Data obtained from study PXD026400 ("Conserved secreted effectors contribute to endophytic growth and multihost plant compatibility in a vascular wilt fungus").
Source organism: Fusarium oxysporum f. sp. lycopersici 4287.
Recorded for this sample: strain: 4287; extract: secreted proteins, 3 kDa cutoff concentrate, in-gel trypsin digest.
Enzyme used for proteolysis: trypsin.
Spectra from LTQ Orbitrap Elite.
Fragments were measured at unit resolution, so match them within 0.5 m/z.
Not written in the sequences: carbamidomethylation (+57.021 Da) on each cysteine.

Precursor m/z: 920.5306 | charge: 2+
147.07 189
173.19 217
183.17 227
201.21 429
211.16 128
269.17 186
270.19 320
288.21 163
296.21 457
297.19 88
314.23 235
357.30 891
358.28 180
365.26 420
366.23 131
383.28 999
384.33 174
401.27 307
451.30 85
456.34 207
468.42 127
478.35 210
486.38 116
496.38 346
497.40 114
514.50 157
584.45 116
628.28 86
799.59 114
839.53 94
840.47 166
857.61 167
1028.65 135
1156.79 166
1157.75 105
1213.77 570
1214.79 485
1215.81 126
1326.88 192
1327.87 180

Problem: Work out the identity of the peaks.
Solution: b4-H2O at 383.28 | y3 at 357.30 | y12 at 1213.77 | y12 isotope at 1214.79 | b3-H2O at 296.21 | b2 at 201.21 | b5-H2O at 496.38 | b4 at 401.27 | b3 at 314.23 | b2-H2O at 183.17 | a2 at 173.19 | y4 at 456.34 | y13 at 1326.88 | y1 at 147.07 | y13 isotope at 1327.87 | y3 isotope at 358.28 | b4-H2O isotope at 384.33 | y11 at 1156.79 | b5 at 514.50 | y9 at 1028.65 | y5 at 584.45 | a5 at 486.38 | b5-H2O isotope at 497.40 | y7 at 799.59 | y11 isotope at 1157.75

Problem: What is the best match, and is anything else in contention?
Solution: ISISLIGGATQNTQVPIK (99%)

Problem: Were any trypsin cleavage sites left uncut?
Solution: Missed cleavages: none.

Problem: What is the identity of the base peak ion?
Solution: m/z 383.28 is due to b4-H2O, that is, the first 4 residues (ISIS), charge 1+ after loss of water.

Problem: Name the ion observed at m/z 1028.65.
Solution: The signal at m/z 1028.65 is annotated y9: the last 9 residues (TQNTQVPIK), charge 1+.